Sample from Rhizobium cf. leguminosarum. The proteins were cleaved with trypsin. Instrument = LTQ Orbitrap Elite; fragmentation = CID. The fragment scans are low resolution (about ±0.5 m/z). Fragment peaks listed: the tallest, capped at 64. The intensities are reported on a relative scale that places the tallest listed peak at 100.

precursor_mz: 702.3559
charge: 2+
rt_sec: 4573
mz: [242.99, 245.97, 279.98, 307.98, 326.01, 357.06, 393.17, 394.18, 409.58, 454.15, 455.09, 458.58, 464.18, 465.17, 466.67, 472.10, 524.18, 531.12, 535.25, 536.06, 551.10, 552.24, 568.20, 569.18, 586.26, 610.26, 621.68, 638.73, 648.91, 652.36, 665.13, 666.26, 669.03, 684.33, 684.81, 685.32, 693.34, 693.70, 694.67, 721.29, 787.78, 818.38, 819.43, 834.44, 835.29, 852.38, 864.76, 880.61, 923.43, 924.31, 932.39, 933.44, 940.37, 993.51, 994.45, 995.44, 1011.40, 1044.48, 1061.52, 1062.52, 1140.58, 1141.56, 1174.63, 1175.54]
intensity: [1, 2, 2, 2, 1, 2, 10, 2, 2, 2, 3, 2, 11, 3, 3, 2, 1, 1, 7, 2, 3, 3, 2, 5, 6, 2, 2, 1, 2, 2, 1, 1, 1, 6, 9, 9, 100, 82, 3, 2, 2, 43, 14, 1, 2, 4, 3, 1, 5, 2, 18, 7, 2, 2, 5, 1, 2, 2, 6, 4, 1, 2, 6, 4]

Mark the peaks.
393.17 y3, 394.18 y3 M+1, 409.58 y7^2+, 455.09 b4-NH3, 464.18 y4, 465.17 y4 M+1, 466.67 y8^2+, 535.25 y5, 536.06 y5 M+1, 569.18 b5-NH3, 586.26 b5, 693.34 p-H2O^2+, 721.29 y6, 818.38 y7, 819.43 y7 M+1, 852.38 b7-NH3, 923.43 b8-NH3, 924.31 b8-NH3 M+1, 932.39 y8, 933.44 y8 M+1, 940.37 b8, 994.45 b9-NH3, 995.44 b9-NH3 M+1, 1061.52 y9, 1062.52 y9 M+1, 1174.63 y10, 1175.54 y10 M+1

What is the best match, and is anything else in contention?
- QTLENPWAAFAR (0.99)